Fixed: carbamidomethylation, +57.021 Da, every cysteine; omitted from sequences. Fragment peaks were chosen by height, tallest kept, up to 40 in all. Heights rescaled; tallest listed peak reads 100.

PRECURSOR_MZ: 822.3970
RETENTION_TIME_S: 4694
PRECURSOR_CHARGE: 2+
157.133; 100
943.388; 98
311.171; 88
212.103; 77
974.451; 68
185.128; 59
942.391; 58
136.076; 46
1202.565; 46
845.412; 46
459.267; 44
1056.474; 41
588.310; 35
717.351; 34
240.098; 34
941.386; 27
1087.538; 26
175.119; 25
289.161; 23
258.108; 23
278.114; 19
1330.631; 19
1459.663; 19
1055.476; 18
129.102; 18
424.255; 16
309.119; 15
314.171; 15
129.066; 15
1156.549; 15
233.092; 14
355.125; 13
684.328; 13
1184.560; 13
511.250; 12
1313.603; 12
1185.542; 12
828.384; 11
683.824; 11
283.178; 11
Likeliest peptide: AIEQS(fo)IEQEEGLNR [0.90]
Modified residues: formylation on S5 | Formula: C67H110N20O28 | Share of listed intensity explained: 51% | Backbone bonds with an ion: 11 of 13 | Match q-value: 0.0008 | Protein match: Syntaxin-1B (Stx1b, P61264) | Organism: Mus musculus | Residues the ladder does not order: A1-I2, G11-L12
Marked peaks: 157.13 is a2, 175.12 is y1, 185.13 is b2, 240.10 is int. EQ-H2O, 258.11 is int. EQ, 289.16 is y2, 314.17 is b3, 459.27 is y4, 588.31 is y5, 717.35 is y6, 828.38 is y7-NH3, 845.41 is y7, 974.45 is y8, 1087.54 is y9, 1184.56 is y10-H2O, 1202.57 is y10, 1313.60 is y11-NH3, 1330.63 is y11, 1459.66 is y12

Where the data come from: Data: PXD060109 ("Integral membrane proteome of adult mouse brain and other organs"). The biological source of the sample is Mus musculus. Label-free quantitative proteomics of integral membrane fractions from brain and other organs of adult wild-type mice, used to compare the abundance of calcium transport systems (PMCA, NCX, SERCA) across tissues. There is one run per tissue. Conditions of this sample: genotype: wild type; material: forebrain; extract: integral membrane fraction (carbonate-extracted); time: adult. The enzyme used for digestion was trypsin.